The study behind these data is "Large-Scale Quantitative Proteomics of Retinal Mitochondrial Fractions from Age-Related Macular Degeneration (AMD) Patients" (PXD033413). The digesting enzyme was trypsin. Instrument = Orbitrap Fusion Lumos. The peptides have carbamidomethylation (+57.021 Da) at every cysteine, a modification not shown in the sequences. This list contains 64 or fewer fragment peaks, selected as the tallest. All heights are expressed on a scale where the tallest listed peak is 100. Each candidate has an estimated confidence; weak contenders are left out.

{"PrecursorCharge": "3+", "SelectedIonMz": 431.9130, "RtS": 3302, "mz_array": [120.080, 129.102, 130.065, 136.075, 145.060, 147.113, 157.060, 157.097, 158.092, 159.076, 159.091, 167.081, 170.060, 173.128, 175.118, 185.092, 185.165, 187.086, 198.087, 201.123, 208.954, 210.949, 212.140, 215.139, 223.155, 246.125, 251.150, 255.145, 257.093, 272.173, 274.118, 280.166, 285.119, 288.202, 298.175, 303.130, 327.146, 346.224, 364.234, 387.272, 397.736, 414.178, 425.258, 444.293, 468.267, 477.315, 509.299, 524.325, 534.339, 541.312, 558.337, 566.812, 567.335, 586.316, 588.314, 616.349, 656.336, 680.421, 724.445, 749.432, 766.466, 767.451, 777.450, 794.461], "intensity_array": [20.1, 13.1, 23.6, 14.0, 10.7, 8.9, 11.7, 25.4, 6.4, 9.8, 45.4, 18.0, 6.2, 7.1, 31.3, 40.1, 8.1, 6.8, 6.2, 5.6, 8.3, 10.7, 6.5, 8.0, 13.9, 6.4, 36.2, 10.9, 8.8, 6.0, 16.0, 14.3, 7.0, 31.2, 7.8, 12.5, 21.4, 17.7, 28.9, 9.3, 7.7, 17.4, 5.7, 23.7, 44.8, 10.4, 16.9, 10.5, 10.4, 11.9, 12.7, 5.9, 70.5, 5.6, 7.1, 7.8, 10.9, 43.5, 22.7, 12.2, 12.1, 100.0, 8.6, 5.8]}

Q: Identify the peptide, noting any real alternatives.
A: HLLLGSDNGVIR [secure]

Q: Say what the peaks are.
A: y1-17 (158.092), y1 (175.118), a2 (223.155), b2 (251.150), y2 (288.202), b3-18 (346.224), b3 (364.234), y3 (387.272), y4 (444.293), b4 (477.315), b5 (534.339), y5-17 (541.312), y5 (558.337), y6-17 (656.336)

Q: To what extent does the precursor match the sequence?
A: -2.2 ppm, based on a calculated m/z of 431.9140.

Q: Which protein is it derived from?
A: WD repeat-containing protein 81 (WDR81, Q562E7), residues 1927 to 1938.